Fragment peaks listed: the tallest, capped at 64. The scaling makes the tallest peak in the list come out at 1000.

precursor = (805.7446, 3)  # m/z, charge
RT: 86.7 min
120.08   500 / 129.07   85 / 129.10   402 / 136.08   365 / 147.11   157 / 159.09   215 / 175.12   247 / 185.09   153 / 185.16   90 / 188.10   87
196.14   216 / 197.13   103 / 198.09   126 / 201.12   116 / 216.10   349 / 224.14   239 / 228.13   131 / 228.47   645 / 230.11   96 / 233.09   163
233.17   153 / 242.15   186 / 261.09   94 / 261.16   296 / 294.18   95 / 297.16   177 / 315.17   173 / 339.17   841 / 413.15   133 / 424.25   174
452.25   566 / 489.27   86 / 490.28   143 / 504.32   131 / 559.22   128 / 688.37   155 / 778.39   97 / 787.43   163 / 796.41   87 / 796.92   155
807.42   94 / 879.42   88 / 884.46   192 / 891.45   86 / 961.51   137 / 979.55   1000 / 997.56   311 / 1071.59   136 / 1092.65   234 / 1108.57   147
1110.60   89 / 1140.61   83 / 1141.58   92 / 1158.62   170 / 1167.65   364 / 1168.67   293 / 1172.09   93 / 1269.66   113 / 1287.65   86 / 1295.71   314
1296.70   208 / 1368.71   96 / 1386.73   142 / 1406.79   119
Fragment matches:
ion	m/z
y1+	175.12
y8+	979.55
y8++	490.28
y9+	1092.65
y12+	1406.79
b2+	261.09
b5-H2O+	559.22
a2+	233.09
Candidates, best first:
1) EMSTQMSTLSQVIPMVHILNR - probable, 90%
Monoisotopic mass: 2414.2120 Da
Mass error: -0.0 ppm
Share of listed intensity explained: 16%
Bonds covered: 5 of 20
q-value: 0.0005
Protein: Zinc finger BED domain-containing protein 4 (ZBED4, O75132)
Observed mass: 2414.212 Da

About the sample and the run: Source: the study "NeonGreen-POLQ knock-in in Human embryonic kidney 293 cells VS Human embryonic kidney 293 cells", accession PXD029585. The sample was taken from Homo sapiens. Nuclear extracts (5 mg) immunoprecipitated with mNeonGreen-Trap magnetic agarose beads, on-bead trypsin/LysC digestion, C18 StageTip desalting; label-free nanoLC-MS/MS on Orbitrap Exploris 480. The sample: strain: HEK-293T; material: nuclear extract; extract: mNeonGreen-Trap immunoprecipitation. Digestion enzyme: trypsin. The measurements used Orbitrap Exploris 480 as the mass spectrometer and HCD for fragmentation.